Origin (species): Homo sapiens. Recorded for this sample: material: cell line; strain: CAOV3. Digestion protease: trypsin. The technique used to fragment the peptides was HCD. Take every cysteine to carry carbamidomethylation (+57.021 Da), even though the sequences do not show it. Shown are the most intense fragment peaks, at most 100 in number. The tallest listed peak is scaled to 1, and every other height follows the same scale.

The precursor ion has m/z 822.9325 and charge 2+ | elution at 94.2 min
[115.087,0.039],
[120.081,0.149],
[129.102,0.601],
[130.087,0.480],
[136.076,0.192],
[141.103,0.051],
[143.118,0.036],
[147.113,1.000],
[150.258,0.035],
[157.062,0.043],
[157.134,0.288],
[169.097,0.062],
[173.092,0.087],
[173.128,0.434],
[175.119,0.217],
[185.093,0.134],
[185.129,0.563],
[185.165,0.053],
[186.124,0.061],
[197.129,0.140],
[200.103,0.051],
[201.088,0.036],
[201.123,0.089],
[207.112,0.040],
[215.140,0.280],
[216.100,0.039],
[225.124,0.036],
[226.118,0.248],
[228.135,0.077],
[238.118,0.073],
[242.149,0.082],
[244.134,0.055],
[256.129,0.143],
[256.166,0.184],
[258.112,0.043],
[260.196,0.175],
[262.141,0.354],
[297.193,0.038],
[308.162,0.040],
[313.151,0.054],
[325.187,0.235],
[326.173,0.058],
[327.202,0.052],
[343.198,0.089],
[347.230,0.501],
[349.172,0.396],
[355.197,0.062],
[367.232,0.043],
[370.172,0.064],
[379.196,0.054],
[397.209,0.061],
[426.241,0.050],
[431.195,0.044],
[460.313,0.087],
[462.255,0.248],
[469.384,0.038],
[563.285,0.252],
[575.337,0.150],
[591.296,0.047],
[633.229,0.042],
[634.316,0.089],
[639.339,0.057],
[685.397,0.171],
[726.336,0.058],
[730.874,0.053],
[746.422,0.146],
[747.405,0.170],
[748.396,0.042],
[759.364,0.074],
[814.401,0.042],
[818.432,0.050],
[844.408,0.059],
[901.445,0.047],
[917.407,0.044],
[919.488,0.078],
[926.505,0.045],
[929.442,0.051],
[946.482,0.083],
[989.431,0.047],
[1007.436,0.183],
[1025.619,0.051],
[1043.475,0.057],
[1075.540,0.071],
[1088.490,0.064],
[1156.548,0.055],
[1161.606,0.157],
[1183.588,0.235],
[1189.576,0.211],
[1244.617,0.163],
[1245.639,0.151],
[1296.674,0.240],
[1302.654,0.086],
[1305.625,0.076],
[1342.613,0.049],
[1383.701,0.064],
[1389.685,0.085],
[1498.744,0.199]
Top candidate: LAASLNEARQELSDK
Posterior probability: 0.99
Other possibilities: -
Chemical formula: C68H117N21O26
Calculated monoisotopic mass: 1643.8479 Da
Error: +1.6 ppm
Intensity explained: 51%
Protein match: Laminin subunit alpha-3 (LAMA3, Q16787)
Protein's organism: Homo sapiens
Observed mass: 1643.850 Da
What each peak is:
  147.11 y1
  262.14 y2
  349.17 y3
  462.26 y4
  591.30 y5
  946.48 y8
  1075.54 y9
  1189.58 y10
  1302.65 y11
  1389.69 y12
  730.87 y13++
  185.13 b2
  256.17 b3
  343.20 b4
  926.51 b9
  1183.59 b11
  1296.67 b12
  1383.70 b13
  1498.74 b14
  129.10 y1-H2O
  130.09 y1-NH3
  244.13 y2-H2O
  325.19 b4-H2O
  157.13 a2
  173.09 int. EA-CO
  173.13 int. SL-CO
  201.09 int. EA
  201.12 int. SL
  228.14 int. LN